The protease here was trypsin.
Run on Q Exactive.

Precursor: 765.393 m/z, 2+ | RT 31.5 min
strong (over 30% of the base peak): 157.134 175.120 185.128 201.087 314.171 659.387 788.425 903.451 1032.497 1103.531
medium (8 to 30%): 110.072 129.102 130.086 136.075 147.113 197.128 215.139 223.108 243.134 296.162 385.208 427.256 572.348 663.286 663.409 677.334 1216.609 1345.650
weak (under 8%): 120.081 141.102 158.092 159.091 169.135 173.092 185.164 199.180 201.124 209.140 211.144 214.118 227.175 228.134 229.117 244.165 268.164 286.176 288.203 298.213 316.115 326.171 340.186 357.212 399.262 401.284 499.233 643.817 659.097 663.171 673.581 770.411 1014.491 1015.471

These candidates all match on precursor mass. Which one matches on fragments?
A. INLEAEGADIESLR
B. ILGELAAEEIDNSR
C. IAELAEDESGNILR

Answer C: IAELAEDESGNILR.

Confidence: very high, 99%
Annotated peaks:
| m/z | ion |
|---|---|
| 157.13 | a2 |
| 158.09 | y1-NH3 |
| 173.09 | internal AE-CO |
| 175.12 | y1 |
| 185.13 | b2 |
| 199.18 | internal IL-CO |
| 201.09 | internal AE |
| 215.14 | internal EL-CO |
| 227.18 | internal IL |
| 228.13 | internal NI |
| 243.13 | internal EL |
| 286.18 | a3 |
| 288.20 | y2 |
| 296.16 | b3-H2O |
| 314.17 | b3 |
| 316.12 | internal AED |
| 385.21 | internal AELA |
| 399.26 | a4 |
| 401.28 | y3 |
| 427.26 | b4 |
| 572.35 | y5 |
| 659.39 | y6 |
| 770.41 | y7-H2O |
| 788.43 | y7 |
| 903.45 | y8 |
| 1014.49 | y9-H2O |
| 1015.47 | b10 |
| 1032.50 | y9 |
| 1103.53 | y10 |
| 1216.61 | y11 |
| 1345.65 | y12 |